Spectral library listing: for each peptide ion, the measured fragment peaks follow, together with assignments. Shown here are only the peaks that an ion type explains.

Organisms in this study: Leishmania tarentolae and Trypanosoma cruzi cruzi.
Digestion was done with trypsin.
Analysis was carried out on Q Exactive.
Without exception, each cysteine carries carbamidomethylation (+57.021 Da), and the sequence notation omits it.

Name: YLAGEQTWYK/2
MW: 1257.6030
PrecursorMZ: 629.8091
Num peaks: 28
129.066 2 internal-AG
129.102 2 y1-H2O
130.086 3 y1-NH3
136.076 100 imm(Y)
147.113 5 y1
157.134 2 internal-LA-CO
159.092 2 imm(W)
185.129 2 internal-LA
187.072 1 internal-GE
230.113 1 internal-QT
249.160 78 a2
258.108 3 internal-EQ
277.155 24 b2
288.134 2 internal-TW
310.176 6 y2
315.130 1 internal-GEQ
348.192 1 b3
386.169 2 internal-AGEQ
416.179 2 internal-GEQT
496.256 6 y3
597.303 5 y4
708.340 2 y5-NH3
725.363 3 y5
854.405 2 y6
911.426 13 y7
964.456 2 y8-H2O
982.463 36 y8
1095.547 3 y9
How sure: 99%

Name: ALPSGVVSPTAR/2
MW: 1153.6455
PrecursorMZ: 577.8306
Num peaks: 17
86.097 23 imm(L/I)
157.097 41 internal-GV
157.133 33 a2
175.119 10 y1
185.092 41 internal-PS
185.128 14 b2
224.101 13 internal-PSG-H2O
242.113 31 internal-PSG
341.181 24 internal-PSGV
444.255 24 y4
485.769 100 y10(2+)
531.289 67 y5
630.355 97 y6
729.427 11 y7
786.444 83 y8
873.474 85 y9
970.534 62 y10
How sure: 99%